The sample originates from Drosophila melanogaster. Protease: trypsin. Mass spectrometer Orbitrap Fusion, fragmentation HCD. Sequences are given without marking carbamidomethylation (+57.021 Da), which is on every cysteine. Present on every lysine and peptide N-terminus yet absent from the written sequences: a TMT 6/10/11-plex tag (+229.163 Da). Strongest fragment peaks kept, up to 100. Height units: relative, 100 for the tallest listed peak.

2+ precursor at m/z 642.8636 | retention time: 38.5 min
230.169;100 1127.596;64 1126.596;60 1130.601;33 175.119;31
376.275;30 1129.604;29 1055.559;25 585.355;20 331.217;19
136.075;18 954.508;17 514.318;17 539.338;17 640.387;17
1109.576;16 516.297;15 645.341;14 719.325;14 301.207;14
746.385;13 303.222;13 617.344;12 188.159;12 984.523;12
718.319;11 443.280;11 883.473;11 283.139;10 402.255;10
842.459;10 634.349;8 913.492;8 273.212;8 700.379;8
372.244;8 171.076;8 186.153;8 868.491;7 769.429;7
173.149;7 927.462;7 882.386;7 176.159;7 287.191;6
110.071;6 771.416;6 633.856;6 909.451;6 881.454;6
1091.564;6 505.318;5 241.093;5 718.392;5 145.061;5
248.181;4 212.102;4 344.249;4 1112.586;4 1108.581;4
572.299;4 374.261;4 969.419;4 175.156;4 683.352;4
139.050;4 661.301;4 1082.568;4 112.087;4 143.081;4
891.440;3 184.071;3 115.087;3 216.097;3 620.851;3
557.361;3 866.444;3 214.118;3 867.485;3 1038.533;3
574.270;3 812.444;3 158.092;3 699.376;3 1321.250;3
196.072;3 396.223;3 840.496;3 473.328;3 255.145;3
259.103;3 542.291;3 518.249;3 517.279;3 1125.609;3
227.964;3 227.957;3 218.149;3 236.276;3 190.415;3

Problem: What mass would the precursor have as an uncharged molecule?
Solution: Neutral mass: 1283.713 Da; formula: (m/z − 1.00728) × 2.

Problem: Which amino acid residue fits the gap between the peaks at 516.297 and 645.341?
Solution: With a residue mass of 129.043, glutamate (E) matches the gap of 129.044.

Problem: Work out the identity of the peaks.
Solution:
- 136.075: imm Y
- 230.169: tag ion
- 303.222: a1
- 331.217: b1
- 374.261: a2
- 376.275: y1
- 402.255: b2
- 516.297: b3
- 539.338: y2
- 617.344: a4
- 633.856: prec-H2O++
- 634.349: prec-NH3++
- 640.387: y3
- 645.341: b4
- 718.392: a5
- 746.385: b5
- 769.429: y4
- 866.444: y5-NH3
- 881.454: a6
- 883.473: y5
- 891.440: b6-H2O
- 909.451: b6
- 954.508: y6

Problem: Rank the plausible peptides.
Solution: TANETYK
Estimated confidence: 99%

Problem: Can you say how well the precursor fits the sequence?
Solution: Since the calculated m/z is 642.8636, the error works out to -0.1 ppm.

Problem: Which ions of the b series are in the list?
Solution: b1, b2, b3, b4, b5 and b6.

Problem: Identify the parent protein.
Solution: SD03870p (Dmel\CG10376, Q9VJ61), residues 44 to 50.

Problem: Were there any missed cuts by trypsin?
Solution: None present.